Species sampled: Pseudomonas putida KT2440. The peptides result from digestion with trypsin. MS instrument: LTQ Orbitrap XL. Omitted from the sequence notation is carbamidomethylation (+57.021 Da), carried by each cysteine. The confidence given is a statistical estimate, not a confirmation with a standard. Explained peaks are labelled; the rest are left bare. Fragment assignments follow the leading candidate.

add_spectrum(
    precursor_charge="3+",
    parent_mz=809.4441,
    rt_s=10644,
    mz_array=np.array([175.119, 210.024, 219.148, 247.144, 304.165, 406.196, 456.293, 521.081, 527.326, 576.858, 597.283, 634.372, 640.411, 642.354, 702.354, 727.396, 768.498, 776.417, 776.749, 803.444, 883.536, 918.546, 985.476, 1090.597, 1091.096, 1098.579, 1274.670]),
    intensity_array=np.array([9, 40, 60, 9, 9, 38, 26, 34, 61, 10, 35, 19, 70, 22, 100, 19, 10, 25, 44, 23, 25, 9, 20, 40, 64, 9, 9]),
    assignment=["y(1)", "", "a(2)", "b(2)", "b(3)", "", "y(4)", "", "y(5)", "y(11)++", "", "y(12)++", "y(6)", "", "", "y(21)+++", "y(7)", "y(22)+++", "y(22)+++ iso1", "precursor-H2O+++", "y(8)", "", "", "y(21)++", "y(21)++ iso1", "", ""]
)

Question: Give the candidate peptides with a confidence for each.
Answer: VFGATDGHKFVN(+0.98)GVLDKLAPALR
Conf.: 0.95